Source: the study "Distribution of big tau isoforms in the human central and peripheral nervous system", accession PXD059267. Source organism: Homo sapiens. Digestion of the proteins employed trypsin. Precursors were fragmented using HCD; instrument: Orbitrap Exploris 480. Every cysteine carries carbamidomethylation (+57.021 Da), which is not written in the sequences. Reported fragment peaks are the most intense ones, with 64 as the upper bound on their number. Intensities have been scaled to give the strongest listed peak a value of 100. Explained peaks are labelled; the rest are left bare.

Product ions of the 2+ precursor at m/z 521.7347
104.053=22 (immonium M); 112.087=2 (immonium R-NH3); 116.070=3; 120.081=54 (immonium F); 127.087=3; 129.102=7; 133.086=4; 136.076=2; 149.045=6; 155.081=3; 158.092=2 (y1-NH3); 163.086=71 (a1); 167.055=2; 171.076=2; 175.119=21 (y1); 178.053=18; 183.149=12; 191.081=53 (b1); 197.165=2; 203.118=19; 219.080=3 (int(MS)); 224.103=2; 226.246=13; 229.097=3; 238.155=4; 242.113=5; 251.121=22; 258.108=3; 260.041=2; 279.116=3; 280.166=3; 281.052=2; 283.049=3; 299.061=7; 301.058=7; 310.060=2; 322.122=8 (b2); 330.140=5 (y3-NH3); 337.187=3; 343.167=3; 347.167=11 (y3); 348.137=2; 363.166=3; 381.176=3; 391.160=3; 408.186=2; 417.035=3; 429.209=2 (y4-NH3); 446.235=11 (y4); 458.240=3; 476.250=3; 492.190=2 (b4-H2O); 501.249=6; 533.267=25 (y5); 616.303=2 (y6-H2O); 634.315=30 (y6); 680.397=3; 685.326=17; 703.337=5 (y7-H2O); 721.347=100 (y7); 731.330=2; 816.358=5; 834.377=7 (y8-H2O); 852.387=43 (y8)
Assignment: (carb)-FMSTSVGDR
Confidence in the match: 90%
Elemental formula: C42H67N13O16S
Monoisotopic mass: 1041.4549 Da
Matched intensity: 68%
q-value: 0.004
Precursor neutral mass: 1041.455 Da
Residues whose order the peaks leave open: G7-D8